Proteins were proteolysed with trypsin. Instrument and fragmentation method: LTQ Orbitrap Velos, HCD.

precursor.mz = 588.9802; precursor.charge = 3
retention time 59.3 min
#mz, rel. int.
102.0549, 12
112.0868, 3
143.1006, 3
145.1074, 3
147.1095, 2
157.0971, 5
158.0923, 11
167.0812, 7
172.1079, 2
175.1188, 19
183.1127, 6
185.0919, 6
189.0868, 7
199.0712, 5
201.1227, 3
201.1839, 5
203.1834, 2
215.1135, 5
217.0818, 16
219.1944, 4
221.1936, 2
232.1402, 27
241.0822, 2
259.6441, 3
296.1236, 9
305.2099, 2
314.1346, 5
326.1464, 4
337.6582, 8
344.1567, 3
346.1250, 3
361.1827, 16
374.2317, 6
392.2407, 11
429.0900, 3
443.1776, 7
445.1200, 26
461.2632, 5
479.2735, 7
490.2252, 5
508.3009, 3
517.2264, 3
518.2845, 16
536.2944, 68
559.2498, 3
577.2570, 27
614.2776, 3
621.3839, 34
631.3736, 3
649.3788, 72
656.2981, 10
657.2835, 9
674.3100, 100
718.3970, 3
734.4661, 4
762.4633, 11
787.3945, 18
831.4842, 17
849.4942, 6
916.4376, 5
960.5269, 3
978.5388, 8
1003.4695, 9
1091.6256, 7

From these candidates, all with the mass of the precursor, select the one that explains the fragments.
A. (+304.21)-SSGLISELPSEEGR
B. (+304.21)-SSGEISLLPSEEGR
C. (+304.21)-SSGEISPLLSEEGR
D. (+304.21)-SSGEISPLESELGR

Select A ((+304.21)-SSGLISELPSEEGR).

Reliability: 0.99
Labelled peaks: 175.1188: y1, 232.1402: y2, 361.1827: y3, 490.2252: y4, 577.2570: y5, 674.3100: y6, 337.6582: y6++, 787.3945: y7, 916.4376: y8, 1003.4695: y9, 392.2407: b1, 479.2735: b2, 536.2944: b3, 649.3788: b4, 762.4633: b5, 849.4942: b6, 978.5388: b7, 1091.6256: b8, 158.0923: y1-NH3, 215.1135: y2-NH3, 344.1567: y3-NH3, 559.2498: y5-H2O, 656.2981: y6-H2O, 657.2835: y6-NH3, 461.2632: b2-H2O, 518.2845: b3-H2O, 631.3736: b4-H2O, 831.4842: b6-H2O, 960.5269: b7-H2O, 508.3009: a3, 621.3839: a4, 734.4661: a5, 157.0971: int. PS-CO, 167.0812: int. PS-H2O, 183.1127: int. IS-H2O, 185.0919: int. PS, 189.0868: int. SE-CO, 199.0712: int. SE-H2O, 201.1227: int. IS, 217.0818: int. SE, 296.1236: int. PSE-H2O, 314.1346: int. PSE, 346.1250: int. SEE, 443.1776: int. PSEE, 102.0549: imm. E, 112.0868: imm. R-NH3, 305.2099: whole tag